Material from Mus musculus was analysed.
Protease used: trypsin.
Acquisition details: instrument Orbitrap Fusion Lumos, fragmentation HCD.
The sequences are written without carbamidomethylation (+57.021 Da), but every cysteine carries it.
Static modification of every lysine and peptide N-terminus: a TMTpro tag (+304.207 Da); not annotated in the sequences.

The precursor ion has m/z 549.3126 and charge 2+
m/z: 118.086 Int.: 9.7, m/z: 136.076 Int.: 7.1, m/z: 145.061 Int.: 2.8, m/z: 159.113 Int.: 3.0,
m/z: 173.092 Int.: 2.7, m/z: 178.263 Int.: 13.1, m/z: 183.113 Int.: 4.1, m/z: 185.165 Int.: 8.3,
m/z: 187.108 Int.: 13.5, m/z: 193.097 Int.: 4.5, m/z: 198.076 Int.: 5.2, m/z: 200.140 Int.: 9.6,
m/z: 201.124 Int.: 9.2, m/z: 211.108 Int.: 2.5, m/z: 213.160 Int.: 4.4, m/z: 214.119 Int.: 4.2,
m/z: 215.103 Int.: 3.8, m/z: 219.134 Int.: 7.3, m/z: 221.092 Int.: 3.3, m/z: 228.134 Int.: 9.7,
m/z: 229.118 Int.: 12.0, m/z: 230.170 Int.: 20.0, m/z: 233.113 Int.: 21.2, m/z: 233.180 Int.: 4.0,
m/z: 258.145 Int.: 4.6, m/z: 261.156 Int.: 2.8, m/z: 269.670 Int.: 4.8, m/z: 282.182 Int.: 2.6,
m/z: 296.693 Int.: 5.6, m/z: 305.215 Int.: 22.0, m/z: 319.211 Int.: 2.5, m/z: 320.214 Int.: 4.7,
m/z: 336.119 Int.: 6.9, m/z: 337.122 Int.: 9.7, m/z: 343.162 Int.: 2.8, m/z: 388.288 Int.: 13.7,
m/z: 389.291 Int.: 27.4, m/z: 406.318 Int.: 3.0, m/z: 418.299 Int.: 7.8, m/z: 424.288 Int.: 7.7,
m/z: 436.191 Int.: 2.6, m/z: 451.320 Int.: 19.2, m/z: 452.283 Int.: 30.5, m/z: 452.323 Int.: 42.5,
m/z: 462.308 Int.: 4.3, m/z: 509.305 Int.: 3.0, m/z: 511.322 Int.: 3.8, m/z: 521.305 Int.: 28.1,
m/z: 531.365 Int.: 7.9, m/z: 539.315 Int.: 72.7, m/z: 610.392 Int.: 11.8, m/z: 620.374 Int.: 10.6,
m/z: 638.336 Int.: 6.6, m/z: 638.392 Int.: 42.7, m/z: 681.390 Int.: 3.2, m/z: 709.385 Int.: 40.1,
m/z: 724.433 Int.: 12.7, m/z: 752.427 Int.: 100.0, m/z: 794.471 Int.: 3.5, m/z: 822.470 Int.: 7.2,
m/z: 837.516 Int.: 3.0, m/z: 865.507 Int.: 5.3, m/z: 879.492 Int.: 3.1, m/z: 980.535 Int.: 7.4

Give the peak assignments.
b4 709.39; b1 452.28; cleaved tag 305.22; y2-H2O 201.12; a1 424.29; y2 219.13; b5 822.47; y3-H2O 258.15; a5 794.47; a4 681.39; b6 879.49; b2 509.31

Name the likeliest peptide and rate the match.
FGEALGSL
Estimated probability: 99%

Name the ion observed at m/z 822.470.
For m/z 822.470, the assignment is b5: the first 5 residues (FGEAL), charge 1+.